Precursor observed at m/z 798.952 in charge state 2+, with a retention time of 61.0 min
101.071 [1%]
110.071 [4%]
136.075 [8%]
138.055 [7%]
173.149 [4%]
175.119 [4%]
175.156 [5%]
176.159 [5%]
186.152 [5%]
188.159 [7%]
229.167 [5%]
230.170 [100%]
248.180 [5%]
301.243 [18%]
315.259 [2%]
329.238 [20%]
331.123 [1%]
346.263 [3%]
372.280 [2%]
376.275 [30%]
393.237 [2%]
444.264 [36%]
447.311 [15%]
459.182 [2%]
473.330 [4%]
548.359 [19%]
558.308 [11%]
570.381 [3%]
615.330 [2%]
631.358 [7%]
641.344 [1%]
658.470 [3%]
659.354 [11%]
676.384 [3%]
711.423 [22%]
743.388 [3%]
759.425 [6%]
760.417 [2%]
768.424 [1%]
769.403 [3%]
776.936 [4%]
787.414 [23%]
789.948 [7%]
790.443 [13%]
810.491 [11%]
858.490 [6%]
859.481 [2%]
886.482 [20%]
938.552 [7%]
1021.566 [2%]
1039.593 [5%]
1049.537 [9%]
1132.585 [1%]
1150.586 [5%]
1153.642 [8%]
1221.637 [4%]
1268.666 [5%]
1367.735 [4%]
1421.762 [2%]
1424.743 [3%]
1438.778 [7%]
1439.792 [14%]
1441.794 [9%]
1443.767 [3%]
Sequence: [TMT6plex]-VDNTQVYTAK[TMT6plex]
Assignment confidence: high
Lower-ranked matches: none
Mods: a TMT 6/10/11-plex tag on the N-terminus and a TMT 6/10/11-plex tag on K10 | Formula: C65[13C]8H119N15[15N]2O22 | Matched intensity: 76% | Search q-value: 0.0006 | Measured neutral mass: 1595.889 Da | Peptide ends: one end was not made by the enzyme | Order taken from the database: none
Fragment matches:
ion	m/z
cleaved tag	230.17
b2	444.26
y1	376.28
b5	787.41
y4	711.42
b1	329.24
b6	886.48
y3	548.36
a1	301.24
y2	447.31
precursor-NH3++	790.44
b4	659.35
b3	558.31
y5	810.49
b7	1049.54
Imm-Y	136.08
y8	1153.64
a4	631.36
y6	938.55
precursor-H2O++	789.95
a6	858.49
y9	1268.67
y7	1039.59
b8	1150.59
b9	1221.64
b5-H2O	769.40
int DNTQ	459.18
int DNT	331.12
Imm-Q	101.07
b4-H2O	641.34
b8-H2O	1132.59

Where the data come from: Species of origin: Felis catus. Recorded for this sample: material: serum. Proteins were digested with trypsin. Spectra from Q Exactive.